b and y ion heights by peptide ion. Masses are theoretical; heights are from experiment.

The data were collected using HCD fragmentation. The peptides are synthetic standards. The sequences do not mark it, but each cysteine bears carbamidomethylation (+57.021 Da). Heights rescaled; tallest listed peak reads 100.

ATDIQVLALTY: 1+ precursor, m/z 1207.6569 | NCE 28
```
173.092 <1> <b2>
283.129 <3> <y2>
288.119 <11> <b3>
396.213 <1> <y3>
401.203 <20> <b4>
529.262 <30> <b5>
580.334 <2> <y5>
628.330 <74> <b6>
679.403 <5> <y6>
741.414 <66> <b7>
807.461 <2> <y7>
812.451 <100> <b8>
925.535 <32> <b9>
1026.583 <13> <b10>
```

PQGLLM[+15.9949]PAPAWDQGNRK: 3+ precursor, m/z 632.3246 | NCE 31
```
147.113 <5> <y1>
226.119 <20> <b2>
283.140 <9> <b3>
301.672 <5> <y5++>
303.214 <1> <y2>
359.186 <3> <y6++>
396.224 <12> <b4>
417.257 <1> <y3>
452.225 <9> <y7++>
474.278 <6> <y4>
487.744 <2> <y8++>
509.308 <34> <b5>
536.270 <45> <y9++>
571.789 <2> <y10++>
602.337 <18> <y5>
620.315 <28> <y11++>
656.344 <86> <b6>
693.833 <7> <y12++>
717.364 <15> <y6>
750.375 <6> <y13++>
753.396 <2> <b7>
824.433 <9> <b8>
835.428 <16> <y15++>
899.457 <5> <y16++>
903.443 <13> <y7>
974.480 <8> <y8>
992.523 <4> <b10>
1071.533 <100> <y9>
1142.570 <1> <y10>
1239.623 <14> <y11>
```

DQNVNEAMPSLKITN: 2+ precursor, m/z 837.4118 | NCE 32
```
133.061 <28> <y1>
234.108 <22> <y2>
244.093 <100> <b2>
347.193 <3> <y3>
358.136 <76> <b3>
457.204 <29> <b4>
475.287 <28> <y4>
571.247 <3> <b5>
588.372 <9> <y5>
675.404 <3> <y6>
700.290 <9> <b6>
771.327 <9> <b7>
772.456 <73> <y7>
902.367 <5> <b8>
903.497 <16> <y8>
974.534 <11> <y9>
1103.577 <5> <y10>
1217.620 <15> <y11>
1316.688 <3> <y12>
1440.715 <1> <b13>
```